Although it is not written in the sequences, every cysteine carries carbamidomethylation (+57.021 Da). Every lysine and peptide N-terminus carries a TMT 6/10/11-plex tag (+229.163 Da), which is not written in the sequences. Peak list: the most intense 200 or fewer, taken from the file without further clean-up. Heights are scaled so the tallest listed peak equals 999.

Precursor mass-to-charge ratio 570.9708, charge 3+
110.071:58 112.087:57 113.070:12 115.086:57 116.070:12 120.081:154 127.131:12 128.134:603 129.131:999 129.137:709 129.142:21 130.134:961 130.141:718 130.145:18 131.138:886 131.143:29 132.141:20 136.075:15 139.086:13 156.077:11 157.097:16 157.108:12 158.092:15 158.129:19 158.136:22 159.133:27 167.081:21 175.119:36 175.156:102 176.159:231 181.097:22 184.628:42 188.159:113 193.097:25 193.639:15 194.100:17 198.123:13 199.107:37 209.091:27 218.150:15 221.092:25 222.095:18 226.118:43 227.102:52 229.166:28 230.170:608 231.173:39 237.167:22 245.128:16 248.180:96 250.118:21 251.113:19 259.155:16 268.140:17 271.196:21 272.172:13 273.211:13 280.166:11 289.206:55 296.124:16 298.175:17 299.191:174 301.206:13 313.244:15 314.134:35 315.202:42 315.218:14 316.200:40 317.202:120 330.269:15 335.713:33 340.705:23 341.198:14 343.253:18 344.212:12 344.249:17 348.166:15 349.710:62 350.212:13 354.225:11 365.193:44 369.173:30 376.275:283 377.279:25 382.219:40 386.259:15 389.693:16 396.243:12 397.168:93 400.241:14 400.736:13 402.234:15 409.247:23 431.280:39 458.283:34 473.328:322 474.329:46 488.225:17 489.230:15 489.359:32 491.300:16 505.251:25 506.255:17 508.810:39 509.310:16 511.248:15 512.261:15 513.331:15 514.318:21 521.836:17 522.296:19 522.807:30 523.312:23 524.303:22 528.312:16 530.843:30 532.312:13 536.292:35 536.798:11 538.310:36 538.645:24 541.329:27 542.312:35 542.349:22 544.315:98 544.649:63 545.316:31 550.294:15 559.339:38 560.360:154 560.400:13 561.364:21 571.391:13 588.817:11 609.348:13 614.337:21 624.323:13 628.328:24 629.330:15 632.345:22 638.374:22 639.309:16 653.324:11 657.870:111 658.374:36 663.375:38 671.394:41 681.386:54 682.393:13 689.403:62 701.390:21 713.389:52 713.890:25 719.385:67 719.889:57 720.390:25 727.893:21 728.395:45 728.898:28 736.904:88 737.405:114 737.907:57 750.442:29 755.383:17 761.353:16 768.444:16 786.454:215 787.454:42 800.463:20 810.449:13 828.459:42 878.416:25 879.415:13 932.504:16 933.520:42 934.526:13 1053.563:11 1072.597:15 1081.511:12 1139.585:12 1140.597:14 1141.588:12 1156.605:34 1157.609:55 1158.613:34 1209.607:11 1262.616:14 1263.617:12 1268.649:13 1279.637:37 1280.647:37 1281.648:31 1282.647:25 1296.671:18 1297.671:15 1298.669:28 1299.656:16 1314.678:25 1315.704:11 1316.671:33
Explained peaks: 376.275 (y1 +K), 473.328 (y2 +P), 237.167 (y2^2), 560.360 (y3 +S), 689.403 (y4 +E), 786.454 (y5 +P), 933.520 (y6 +F), 609.348 (y8^2 +QR), 657.870 (y9^2 +P), 397.168 (b1 +S(ph)), 389.693 (b4^2 +PQR), 542.349 (y3-H2O), 272.172 (y3-NH3^2), 671.394 (y4-H2O), 768.444 (y5-H2O), 1072.597 (y7-NH3), 396.243 (b2-H3PO4), 524.303 (b3-H3PO4), 761.353 (b4-NH3), 340.705 (b4-H3PO4^2), 1053.563 (b7-H3PO4), 1140.597 (b8-H3PO4), 369.173 (a1), 538.310 (parent-H3PO4^3), 296.124 (internal PES-H2O), 314.134 (internal PES), 382.219 (internal PQR), 755.383 (internal PQRFPE), 112.087 (imm(R-NH3)), 120.081 (imm(F)), 230.170 (cleaved tag), 127.131 (tag reporter), 128.134 (tag reporter), 129.131 (tag reporter), 129.137 (tag reporter), 129.142 (tag reporter), 130.134 (tag reporter), 130.141 (tag reporter), 130.145 (tag reporter), 131.138 (tag reporter), 131.143 (tag reporter), 132.141 (tag reporter+i), 231.173 (cleaved tag+i), 377.279 (y1+i), 474.329 (y2+i), 538.645 (parent-H3PO4^3+i), 561.364 (y3+i), 658.374 (y9^2+i), 787.454 (y5+i), 934.526 (y6+i)
Proposed sequence: S(ph)PQRFPESPK, confident
PTMs: phosphorylation on S1; Theoretical neutral mass: 1709.8908 Da; Matched intensity: 63%; Backbone bonds with an ion: 8 of 9; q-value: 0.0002; Species: Homo sapiens; Neutral mass: 1709.891 Da

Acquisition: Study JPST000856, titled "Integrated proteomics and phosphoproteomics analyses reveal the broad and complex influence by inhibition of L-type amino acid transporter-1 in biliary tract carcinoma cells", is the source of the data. The sample derives from Homo sapiens. Protein digestion was performed with trypsin. Measurements were performed with Q Exactive as the instrument.